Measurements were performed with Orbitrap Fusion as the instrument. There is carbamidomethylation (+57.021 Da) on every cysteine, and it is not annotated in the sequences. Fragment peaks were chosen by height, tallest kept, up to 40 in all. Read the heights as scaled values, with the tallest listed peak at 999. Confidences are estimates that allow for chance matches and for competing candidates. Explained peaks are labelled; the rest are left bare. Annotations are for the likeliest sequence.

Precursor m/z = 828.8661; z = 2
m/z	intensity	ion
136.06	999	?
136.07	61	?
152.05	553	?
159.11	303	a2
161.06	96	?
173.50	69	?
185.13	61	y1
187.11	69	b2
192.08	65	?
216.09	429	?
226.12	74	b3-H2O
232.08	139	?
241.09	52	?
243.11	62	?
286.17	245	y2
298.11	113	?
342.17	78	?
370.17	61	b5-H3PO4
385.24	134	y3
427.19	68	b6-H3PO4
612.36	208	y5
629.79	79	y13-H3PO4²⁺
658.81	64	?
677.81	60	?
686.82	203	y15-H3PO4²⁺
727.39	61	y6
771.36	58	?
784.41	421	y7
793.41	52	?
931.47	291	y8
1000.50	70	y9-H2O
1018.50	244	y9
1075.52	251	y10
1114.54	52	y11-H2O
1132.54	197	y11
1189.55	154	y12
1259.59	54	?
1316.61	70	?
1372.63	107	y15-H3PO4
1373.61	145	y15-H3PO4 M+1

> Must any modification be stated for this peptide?
Yep: phosphorylation on S5 and a heavy SILAC label on R17.

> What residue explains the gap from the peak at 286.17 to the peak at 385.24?
Gap: 99.07 | Match: valine (V) | Residue mass: 99.07

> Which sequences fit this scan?
* SVGGS[+79.9663]GGGSFGDNLVTR[+10.0083] (98%)

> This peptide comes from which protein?
Prelamin-A/C (LMNA, P02545), residues 628 to 644.

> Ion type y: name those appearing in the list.
y1, y2, y3, y5, y6, y7, y8, y9, y10, y11 and y12.

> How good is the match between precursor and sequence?
The mass error is -0.2 ppm, as the calculated m/z is 828.8663.